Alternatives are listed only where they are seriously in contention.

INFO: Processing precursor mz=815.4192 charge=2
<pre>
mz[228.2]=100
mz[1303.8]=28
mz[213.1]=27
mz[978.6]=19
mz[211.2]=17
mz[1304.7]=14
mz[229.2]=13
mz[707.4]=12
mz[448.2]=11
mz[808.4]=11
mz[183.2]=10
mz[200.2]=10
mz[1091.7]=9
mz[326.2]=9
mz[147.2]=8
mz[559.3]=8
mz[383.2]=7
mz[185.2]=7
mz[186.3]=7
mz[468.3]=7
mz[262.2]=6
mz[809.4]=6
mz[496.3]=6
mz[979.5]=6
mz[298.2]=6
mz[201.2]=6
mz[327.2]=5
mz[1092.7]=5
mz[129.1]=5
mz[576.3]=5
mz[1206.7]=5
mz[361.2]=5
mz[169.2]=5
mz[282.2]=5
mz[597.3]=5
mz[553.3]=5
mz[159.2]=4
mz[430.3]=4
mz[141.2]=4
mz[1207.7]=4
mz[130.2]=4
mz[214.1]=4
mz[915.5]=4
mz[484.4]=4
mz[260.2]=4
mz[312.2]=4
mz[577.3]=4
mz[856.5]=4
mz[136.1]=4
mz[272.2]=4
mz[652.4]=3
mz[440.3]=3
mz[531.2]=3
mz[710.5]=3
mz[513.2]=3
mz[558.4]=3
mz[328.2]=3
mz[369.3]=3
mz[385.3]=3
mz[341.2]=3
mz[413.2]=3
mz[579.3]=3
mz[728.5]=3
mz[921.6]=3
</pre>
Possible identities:
1. INVPDIGLTMQWDK (secure)
Modified residues: none
Formula: C73H116N18O22S
Calculated monoisotopic mass: 1628.8232 Da
Error: +0.4 ppm
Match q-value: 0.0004
Source protein: Hemocytin isoform X1 (LOC411597, A0A7M7GRN2)
Species: Apis mellifera
Specificity: one end was not made by the enzyme
Residues the ladder does not order: I1-N2
Identified fragments:
- 147.2: y1
- 262.2: y2
- 448.2: y3
- 576.3: y4
- 707.4: y5
- 808.4: y6
- 921.6: y7
- 978.6: y8
- 1091.7: y9
- 1206.7: y10
- 1303.8: y11
- 228.2: b2
- 327.2: b3
- 129.1: y1-18
- 430.3: y3-18
- 558.4: y4-18
- 559.3: y4-17
- 211.2: b2-17
- 200.2: a2
- 159.2: imm W
- 809.4: y6 M+1
- 979.5: y8 M+1
- 1092.7: y9 M+1
- 1207.7: y10 M+1
- 1304.7: y11 M+1

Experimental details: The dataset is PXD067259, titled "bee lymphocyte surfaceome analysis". Sample species: Apis mellifera. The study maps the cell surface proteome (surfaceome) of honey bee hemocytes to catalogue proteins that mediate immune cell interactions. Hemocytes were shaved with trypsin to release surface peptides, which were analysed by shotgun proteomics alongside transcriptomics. Conditions of this sample: material: hemocytes; extract: cell-surface tryptic shaving peptides. Digestion: trypsin. Fragmentation by HCD; spectra measured on Orbitrap Exploris 240. Fragment masses are of low resolution, good to about 0.5 m/z.